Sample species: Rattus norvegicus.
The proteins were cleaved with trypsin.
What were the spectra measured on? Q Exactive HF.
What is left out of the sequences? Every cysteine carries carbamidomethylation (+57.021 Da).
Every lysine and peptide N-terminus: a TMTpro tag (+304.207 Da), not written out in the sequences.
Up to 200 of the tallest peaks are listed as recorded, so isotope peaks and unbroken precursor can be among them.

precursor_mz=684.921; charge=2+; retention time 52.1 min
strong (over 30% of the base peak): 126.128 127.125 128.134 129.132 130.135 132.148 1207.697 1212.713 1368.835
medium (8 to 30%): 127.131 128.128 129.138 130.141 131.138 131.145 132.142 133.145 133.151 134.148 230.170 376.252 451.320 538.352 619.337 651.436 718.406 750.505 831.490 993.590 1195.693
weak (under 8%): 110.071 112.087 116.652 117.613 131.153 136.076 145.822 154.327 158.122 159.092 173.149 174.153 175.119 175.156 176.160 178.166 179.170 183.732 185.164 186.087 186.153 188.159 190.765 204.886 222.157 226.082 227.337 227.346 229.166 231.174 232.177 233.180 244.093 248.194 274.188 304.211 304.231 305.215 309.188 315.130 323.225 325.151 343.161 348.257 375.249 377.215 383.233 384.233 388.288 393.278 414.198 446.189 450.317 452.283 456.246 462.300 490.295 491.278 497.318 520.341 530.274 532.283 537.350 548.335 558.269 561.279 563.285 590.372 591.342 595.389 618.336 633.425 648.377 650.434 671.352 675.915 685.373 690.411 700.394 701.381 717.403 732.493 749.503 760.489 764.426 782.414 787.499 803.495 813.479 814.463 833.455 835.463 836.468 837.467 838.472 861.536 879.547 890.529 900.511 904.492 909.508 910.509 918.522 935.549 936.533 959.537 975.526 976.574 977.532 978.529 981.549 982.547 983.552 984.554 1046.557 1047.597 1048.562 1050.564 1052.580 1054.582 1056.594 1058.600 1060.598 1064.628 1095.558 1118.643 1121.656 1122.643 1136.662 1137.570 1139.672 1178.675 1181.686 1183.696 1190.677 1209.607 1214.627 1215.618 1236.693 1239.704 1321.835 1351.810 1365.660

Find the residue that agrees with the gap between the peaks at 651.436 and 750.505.
Spacing 99.069 -> valine (V), residue mass 99.068.

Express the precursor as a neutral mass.
Take the m/z, subtract 1.00728, multiply what remains by 2, and you get 1367.827 Da.

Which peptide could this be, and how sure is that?
ANEVISK - almost certain, 99%

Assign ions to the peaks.
451.320 y1, 538.352 y2, 651.436 y3, 750.505 y4, 879.547 y5, 993.590 y6, 376.252 b1, 490.295 b2, 619.337 b3, 718.406 b4, 831.490 b5, 918.522 b6, 520.341 y2-H2O, 633.425 y3-H2O, 732.493 y4-H2O, 861.536 y5-H2O, 700.394 b4-H2O, 701.381 b4-NH3, 813.479 b5-H2O, 814.463 b5-NH3, 900.511 b6-H2O, 348.257 a1, 462.300 a2, 591.342 a3, 690.411 a4, 803.495 a5, 890.529 a6, 675.915 p-H2O^2+, 1368.835 p, 325.151 internal-NEV-H2O, 343.161 internal-NEV, 456.246 internal-NEVI, 305.215 whole tag, 126.128 reporter ion, 127.125 reporter ion, 127.131 reporter ion, 128.128 reporter ion, 128.134 reporter ion, 129.132 reporter ion, 129.138 reporter ion, 130.135 reporter ion, 130.141 reporter ion, 131.138 reporter ion, 131.145 reporter ion, 132.142 reporter ion, 132.148 reporter ion, 133.145 reporter ion, 133.151 reporter ion, 134.148 reporter ion

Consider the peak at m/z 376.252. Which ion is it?
m/z 376.252 is identified as b1, representing the first residue (A), charge 1+.